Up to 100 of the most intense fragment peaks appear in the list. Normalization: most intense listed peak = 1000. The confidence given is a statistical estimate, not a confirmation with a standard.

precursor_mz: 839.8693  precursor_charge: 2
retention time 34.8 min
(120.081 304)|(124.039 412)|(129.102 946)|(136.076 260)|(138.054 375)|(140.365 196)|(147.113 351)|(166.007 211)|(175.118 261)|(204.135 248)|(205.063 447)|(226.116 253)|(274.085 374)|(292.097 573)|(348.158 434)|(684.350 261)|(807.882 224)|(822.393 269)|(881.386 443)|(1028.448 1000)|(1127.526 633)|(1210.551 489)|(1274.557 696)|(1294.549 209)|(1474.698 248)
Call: GM[+15.9949]SIM[+15.9949]VFSTDESTNK
Assignment confidence: confident, 99%
Competing matches: nothing close
Modified residues: oxidation on M2 and oxidation on M5
Calculated monoisotopic mass: 1677.7226 Da
Precursor error: +0.9 ppm
Share of listed intensity explained: 61%
Backbone bonds with an ion: 7 of 14
Precursor neutral mass: 1677.724 Da
Order taken from the database: G1-M2, S8-N14
Peak assignments:
120.081  immonium F
129.102  y1-H2O
147.113  y1
205.063  b2
274.085  b3-H2O
292.097  b3
348.158  int. M[+15.9949]SI
881.386  y8
1028.448  y9
1127.526  y10
1274.557  y11

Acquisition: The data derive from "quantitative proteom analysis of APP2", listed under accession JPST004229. The origin of the sample is Arabidopsis thaliana. Protein digestion was performed with trypsin. Instrument: Orbitrap Exploris 480, HCD.